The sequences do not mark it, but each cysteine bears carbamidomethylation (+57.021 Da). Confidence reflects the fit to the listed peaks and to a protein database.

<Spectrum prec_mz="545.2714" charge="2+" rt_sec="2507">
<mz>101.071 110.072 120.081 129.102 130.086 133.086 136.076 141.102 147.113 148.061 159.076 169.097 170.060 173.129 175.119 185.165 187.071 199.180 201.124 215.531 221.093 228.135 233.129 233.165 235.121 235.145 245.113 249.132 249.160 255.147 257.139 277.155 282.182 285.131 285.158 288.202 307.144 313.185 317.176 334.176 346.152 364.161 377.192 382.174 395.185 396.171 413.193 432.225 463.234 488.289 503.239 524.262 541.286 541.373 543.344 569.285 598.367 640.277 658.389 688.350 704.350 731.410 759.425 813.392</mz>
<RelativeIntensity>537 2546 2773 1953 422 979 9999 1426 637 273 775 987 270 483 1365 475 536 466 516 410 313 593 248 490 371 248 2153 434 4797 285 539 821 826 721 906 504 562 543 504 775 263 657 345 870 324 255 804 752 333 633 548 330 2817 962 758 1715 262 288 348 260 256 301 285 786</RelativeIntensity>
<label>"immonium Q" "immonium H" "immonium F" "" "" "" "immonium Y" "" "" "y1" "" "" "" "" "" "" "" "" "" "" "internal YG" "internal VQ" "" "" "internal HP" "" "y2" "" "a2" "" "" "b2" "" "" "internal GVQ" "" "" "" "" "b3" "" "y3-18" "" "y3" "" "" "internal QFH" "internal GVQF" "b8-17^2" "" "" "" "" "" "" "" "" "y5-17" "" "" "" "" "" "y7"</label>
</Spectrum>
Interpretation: LYGVQFHPE 0.50
Precursor neutral mass: 1088.528 Da

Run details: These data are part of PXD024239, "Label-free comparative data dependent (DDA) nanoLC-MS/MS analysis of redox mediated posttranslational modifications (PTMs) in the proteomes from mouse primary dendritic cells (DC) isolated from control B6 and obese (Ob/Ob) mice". Sample organism: Mus musculus. Enzyme used for proteolysis: trypsin. Instrument | Q Exactive HF.